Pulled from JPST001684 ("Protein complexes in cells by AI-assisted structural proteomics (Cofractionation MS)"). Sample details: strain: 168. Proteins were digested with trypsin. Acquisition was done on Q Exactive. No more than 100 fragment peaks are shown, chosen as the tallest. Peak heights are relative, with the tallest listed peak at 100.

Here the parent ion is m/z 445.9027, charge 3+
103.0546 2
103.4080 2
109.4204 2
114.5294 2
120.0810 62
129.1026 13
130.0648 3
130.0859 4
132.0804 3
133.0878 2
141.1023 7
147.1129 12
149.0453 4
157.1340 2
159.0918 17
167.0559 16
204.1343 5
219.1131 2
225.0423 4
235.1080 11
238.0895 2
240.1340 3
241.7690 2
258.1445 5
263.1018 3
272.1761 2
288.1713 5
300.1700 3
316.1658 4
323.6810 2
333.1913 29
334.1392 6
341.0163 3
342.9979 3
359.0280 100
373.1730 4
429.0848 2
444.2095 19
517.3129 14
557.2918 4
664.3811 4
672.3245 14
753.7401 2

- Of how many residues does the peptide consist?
  Number of residues: 11.

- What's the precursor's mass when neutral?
  1334.686 Da, which is the difference m/z − 1.00728 multiplied by 3.

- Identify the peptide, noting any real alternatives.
  KEDALDFALWK
Reliability: confident, 99%

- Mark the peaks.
  120.0810 (immonium F), 333.1913 (y2), 444.2095 (b4), 159.0918 (immonium W), 517.3129 (y4), 672.3245 (b6), 129.1026 (y1-H2O), 147.1129 (y1), 235.1080 (internal DF-CO), 334.1392 (internal DFA), 258.1445 (b2), 316.1658 (y2-NH3), 664.3811 (y5), 557.2918 (b5), 130.0859 (y1-NH3), 373.1730 (b3), 300.1700 (internal LW), 240.1340 (b2-H2O), 263.1018 (internal DF), 219.1131 (internal FA), 272.1761 (internal LW-CO)

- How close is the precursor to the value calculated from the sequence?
  That is an error of -0.6 ppm, since the calculated m/z is 445.9030.

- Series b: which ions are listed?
  b2, b3, b4, b5 and b6.

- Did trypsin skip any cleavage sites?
  The count is 1, after K1.